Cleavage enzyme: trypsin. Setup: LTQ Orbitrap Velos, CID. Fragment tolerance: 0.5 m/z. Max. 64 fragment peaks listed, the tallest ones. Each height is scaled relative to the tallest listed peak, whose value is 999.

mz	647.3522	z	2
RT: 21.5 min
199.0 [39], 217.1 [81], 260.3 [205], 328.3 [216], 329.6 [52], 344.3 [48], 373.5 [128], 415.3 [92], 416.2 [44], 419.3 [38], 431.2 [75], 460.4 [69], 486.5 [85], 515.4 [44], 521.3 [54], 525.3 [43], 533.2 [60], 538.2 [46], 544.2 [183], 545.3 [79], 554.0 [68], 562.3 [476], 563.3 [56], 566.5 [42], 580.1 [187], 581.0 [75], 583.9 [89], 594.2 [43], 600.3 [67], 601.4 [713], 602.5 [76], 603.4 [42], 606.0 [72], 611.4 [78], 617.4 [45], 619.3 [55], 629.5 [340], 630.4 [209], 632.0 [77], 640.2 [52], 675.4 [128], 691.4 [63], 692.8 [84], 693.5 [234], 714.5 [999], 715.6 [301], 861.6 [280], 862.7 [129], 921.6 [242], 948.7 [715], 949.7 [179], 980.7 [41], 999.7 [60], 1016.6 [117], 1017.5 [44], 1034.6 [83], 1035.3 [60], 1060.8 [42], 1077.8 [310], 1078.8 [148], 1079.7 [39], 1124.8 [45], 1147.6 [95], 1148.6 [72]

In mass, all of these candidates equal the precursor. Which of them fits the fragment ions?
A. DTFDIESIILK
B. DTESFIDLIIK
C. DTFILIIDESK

The answer is B. Number of matched b and y ions: 8 for A, 15 for B and 4 for C.

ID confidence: 99%
Ions assigned: b2 (217.1) | y2 (260.3) | b3-H2O (328.3) | y3 (373.5) | b4-H2O (415.3) | y4 (486.5) | b5-H2O (562.3) | b5-H2O isotope (563.3) | b5 (580.1) | b5 isotope (581.0) | y5 (601.4) | y5 isotope (602.5) | b6-H2O (675.4) | b6 (693.5) | y6 (714.5) | y6 isotope (715.6) | y7 (861.6) | y7 isotope (862.7) | b8 (921.6) | y8 (948.7) | y8 isotope (949.7) | b9-H2O (1016.6) | b9-H2O isotope (1017.5) | b9 (1034.6) | y9-NH3 (1060.8) | y9 (1077.8) | y9 isotope (1078.8) | b10 (1147.6) | b10 isotope (1148.6)